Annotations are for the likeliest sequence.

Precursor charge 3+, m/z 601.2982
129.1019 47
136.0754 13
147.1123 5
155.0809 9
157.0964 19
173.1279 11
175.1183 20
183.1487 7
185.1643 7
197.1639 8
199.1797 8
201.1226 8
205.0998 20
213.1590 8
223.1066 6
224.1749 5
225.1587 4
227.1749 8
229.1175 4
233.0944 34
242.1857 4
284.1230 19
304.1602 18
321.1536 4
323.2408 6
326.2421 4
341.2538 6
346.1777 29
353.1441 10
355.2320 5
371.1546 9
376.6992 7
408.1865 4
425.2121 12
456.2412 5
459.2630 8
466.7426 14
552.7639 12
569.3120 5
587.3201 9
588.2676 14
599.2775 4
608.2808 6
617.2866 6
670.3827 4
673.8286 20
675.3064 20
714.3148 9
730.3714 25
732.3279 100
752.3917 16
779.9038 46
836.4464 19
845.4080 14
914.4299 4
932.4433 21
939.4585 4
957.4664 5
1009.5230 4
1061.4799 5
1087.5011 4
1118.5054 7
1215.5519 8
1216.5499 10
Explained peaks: 732.3279 is y6, 233.0944 is b2, 346.1777 is b3, 932.4433 is y8, 175.1183 is y1, 205.0998 is a2, 675.3064 is y5, 284.1230 is internal PGE, 845.4080 is y7, 136.0754 is imm(Y), 425.2121 is y3, 173.1279 is internal SL-28, 1216.5499 is y11 isotope, 155.0809 is internal PG, 371.1546 is internal PGES, 714.3148 is y6-18, 587.3201 is b5, 227.1749 is internal LL, 459.2630 is b4, 201.1226 is internal SL, 199.1797 is internal LL-28, 1215.5519 is y11, 1118.5054 is y10, 608.2808 is y11(2+), 569.3120 is b5-18, 957.4664 is b9, 1061.4799 is y9, 355.2320 is internal LLQ, 939.4585 is b9-18, 408.1865 is y3-17, 321.1536 is y2-17, 599.2775 is y11-18(2+), 914.4299 is y8-18
Interpretation: TMLLQPGESLGSYSYR
How sure: almost certain
Mods: none | Chemical formula: C79H124N20O26S | Theoretical neutral mass: 1800.8716 Da | Intensity explained: 55% | Order not shown by the fragments: T1-M2, S12-Y13, S14-Y15

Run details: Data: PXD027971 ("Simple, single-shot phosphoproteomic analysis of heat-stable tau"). The study's record names Macaca mulatta and Rattus norvegicus. The sample: material: dorsolateral prefrontal cortex; time: 15.5 years of age; age group: young; extract: heat-stable fraction, total lysate (unenriched). Digestion enzyme: trypsin. The peptides were measured on Q Exactive.